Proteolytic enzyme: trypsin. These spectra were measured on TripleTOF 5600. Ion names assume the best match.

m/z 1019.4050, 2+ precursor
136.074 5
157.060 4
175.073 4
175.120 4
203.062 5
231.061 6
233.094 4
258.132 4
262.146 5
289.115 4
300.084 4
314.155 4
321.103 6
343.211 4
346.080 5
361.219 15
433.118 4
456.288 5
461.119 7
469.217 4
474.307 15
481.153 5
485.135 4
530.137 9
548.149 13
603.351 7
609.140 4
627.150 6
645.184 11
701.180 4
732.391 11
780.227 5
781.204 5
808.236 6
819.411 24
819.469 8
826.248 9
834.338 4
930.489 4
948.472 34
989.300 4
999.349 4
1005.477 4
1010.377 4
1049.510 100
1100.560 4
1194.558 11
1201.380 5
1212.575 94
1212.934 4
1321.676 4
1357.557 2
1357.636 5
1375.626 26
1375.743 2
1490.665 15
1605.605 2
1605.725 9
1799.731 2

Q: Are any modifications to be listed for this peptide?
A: No, there is none to report.

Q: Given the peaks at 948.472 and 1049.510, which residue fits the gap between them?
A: Here the gap is 101.038, a match for threonine (T) with its residue mass of 101.048.

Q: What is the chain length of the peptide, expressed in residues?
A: Residue count: 17.

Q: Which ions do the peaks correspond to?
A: y1 175.120, y2 262.146, y3 361.219, y4 474.307, y5 603.351, y6 732.391, y7 819.411, y8 948.472, y9 1049.510, y10 1212.575, y11 1375.626, y12 1490.665, b4 433.118, b5 548.149, b7 826.248, b8 989.300, y3-H2O 343.211, y4-H2O 456.288, y10-H2O 1194.558, y11-H2O 1357.636, b3-H2O 300.084, b5-H2O 530.137, b7-H2O 808.236, b10-H2O 1201.380, a2 175.073, int. DD 231.061, imm. Y 136.074

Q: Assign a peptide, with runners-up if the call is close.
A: SDDDDDYYTESEEIVSR (confidence 99%)

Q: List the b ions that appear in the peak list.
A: b4, b5, b7 and b8.

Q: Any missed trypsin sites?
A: Missed cleavages: none.

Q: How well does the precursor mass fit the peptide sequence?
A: The error is -0.8 ppm, given a calculated m/z of 1019.4058.